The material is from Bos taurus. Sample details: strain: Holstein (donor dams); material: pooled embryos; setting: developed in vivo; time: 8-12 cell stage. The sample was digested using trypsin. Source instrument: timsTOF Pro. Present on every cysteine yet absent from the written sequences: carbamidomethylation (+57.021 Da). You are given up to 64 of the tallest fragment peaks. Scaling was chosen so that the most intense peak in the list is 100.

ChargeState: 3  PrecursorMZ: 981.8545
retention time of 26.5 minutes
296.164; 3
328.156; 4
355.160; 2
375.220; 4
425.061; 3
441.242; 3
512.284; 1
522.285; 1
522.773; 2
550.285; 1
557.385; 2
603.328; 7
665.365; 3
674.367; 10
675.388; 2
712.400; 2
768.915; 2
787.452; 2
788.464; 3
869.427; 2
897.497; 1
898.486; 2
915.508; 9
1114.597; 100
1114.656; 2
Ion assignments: 1114.597 y10 | 898.486 y8-H2O
Candidate sequences:
1. NVLLVELFDFLGAPGMIPTSINDQLVK [0.55]
2. anything else [0.45]
Observed mass: 2942.542 Da